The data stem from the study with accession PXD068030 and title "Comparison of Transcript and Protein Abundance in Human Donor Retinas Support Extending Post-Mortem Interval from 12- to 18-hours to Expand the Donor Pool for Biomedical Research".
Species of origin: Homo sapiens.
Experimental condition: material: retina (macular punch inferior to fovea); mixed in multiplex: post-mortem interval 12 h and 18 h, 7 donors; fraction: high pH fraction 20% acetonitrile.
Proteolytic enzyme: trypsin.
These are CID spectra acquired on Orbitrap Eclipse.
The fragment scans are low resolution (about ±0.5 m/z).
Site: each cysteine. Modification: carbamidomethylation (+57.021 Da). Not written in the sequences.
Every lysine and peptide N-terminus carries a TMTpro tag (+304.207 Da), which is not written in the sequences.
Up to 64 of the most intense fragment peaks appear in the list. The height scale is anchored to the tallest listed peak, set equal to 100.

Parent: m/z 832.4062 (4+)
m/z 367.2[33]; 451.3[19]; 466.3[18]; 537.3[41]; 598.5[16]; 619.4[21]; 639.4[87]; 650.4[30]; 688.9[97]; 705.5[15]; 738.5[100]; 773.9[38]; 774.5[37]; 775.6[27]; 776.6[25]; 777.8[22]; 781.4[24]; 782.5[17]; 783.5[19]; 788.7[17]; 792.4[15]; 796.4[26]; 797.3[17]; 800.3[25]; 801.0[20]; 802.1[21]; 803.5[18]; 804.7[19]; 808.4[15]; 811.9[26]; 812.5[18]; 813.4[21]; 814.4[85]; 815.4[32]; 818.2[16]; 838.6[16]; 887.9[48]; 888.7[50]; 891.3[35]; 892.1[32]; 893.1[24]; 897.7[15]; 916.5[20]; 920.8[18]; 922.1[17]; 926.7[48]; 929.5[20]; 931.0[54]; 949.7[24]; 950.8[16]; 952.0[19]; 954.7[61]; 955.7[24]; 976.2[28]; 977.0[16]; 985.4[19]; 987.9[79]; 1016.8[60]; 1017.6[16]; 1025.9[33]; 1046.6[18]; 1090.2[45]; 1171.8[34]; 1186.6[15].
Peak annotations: 367.2 (y3); 466.3 (y4); 537.3 (y5); 650.4 (y6); 813.4 (y7); 985.4 (y9); 926.7 (y16^2+); 976.2 (y17^2+); 1025.9 (y18^2+); 705.5 (b4); 838.6 (b13^2+); 887.9 (b14^2+); 952.0 (b15^2+); 1016.8 (b16^2+); 1171.8 (b18^2+); 796.4 (y7-NH3); 891.3 (y15^2+ or b6); 1090.2 (y19^2+ or b17^2+); 797.3 (y7-NH3 M+1)
Likeliest peptide: SLAEADEQEVVAEVQEFYGDYIAVNPH, 99%
PTMs: only the fixed ones | Calculated mass: 3325.5951 Da | Precursor mass error: +0.2 ppm | Matched intensity: 30% | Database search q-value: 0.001 | From protein: Vacuolar protein sorting-associated protein 45 (VPS45, Q9NRW7) | Protein's organism: Homo sapiens | Neutral mass: 3325.596 Da | Specificity: one end was not made by the enzyme